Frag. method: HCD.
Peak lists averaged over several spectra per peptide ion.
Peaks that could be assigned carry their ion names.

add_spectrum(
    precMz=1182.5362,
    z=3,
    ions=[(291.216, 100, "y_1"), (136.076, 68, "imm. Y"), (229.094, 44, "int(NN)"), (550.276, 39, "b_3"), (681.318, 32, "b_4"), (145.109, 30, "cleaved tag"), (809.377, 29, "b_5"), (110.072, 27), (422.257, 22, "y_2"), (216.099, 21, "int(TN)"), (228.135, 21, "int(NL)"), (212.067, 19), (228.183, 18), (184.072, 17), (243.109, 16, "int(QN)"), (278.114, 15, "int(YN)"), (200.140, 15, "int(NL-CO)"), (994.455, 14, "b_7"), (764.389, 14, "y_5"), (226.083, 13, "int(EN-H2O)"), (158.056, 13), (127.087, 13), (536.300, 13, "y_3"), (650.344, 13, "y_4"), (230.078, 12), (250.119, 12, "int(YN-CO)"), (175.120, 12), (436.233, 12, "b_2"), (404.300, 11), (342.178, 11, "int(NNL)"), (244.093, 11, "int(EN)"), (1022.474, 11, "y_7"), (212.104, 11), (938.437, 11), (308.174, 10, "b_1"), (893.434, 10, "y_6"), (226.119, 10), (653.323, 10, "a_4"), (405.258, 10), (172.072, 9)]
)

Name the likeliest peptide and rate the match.
* [+144.1021]-YQNMQQGYNNLTNYINQYEEENNNMK[+144.1021] 0.99

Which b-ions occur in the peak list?
b1, b2, b3, b4, b5 and b7.

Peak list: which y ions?
y1, y2, y3, y4, y5, y6 and y7.